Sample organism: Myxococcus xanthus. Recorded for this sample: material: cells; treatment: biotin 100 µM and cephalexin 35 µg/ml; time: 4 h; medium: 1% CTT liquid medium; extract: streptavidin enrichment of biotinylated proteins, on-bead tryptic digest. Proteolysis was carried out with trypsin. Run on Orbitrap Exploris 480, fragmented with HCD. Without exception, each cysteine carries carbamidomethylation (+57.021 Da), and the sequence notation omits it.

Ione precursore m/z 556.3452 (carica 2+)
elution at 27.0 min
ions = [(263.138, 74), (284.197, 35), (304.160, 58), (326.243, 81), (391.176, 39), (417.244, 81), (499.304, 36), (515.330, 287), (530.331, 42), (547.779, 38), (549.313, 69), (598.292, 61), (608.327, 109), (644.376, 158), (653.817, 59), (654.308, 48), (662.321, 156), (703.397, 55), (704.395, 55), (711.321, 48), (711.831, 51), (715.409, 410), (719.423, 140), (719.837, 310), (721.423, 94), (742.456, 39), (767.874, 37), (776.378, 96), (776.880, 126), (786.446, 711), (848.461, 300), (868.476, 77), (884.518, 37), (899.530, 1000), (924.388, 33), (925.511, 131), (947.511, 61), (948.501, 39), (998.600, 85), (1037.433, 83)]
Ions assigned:
- 304.16: y2 +RE
- 417.24: y3 +L
- 530.33: y4 +L
- 644.38: y5 +N
- 715.41: y6 +A
- 786.45: y7 +A
- 899.53: y8 +I
- 998.60: y9 +V
- 326.24: b3 +IVI
- 284.20: internal VIA
Call: IVIAANLLRE 99%
PTMs: none | Calculated monoisotopic mass: 1110.6761 Da | Cleavages seen: 8 of 9 | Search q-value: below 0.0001 | Precursor neutral mass: 1110.676 Da | Residues whose order the peaks leave open: R9-E10